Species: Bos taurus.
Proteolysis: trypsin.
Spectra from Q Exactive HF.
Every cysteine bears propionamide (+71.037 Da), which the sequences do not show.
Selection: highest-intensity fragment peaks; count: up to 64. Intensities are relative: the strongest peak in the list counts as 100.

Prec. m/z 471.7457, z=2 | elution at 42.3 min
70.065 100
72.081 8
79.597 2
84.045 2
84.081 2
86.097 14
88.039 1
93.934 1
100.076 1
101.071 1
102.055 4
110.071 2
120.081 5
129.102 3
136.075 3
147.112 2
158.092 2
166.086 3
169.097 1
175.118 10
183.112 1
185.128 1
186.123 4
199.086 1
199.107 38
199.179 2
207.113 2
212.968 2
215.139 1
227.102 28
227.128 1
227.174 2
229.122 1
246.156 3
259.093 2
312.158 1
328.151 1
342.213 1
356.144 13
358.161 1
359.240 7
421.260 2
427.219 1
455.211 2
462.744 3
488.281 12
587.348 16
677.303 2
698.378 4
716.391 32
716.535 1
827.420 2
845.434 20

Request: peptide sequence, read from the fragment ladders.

At charge 2+, a precursor m/z of 471.7457 gives a neutral mass of 941.477 Da.

y ions read from the C-terminal end; the starting point is water plus a proton (19.018):
y1 175.118: +156.100 = R
y2 246.156: +71.038 = A
y3 359.240: +113.084 = L/I
y4 488.281: +129.041 = E
y5 587.348: +99.067 = V
y6 716.391: +129.043 = E
y7 845.434: +129.043 = E
Mass difference, last y ion to MH+: 97.05 = P

b ladder (N-terminus first), start = proton (1.007):
b2 227.102: +226.095 = perhaps E + P (order unknown)
b3 356.144: +129.042 = E
b4 455.211: +99.067 = V

We match the spectrum to PEEVELAR, calculated mass 941.482 Da. The steps do not tell L from I, so the letters chosen there are not shown by the ladders.

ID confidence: 99%
Annotation:
70.065 → imm P
72.081 → imm V
84.045 → imm E-H2O
86.097 → imm L/I
102.055 → imm E
158.092 → y1-NH3
175.118 → y1
185.128 → int. LA
199.107 → a2
227.102 → b2
246.156 → y2
259.093 → int. EE
328.151 → a3
342.213 → y3-NH3
356.144 → b3
358.161 → int. EEV
359.240 → y3
427.219 → a4
455.211 → b4
462.744 → precursor-H2O++
488.281 → y4
587.348 → y5
698.378 → y6-H2O
716.391 → y6
827.420 → y7-H2O
845.434 → y7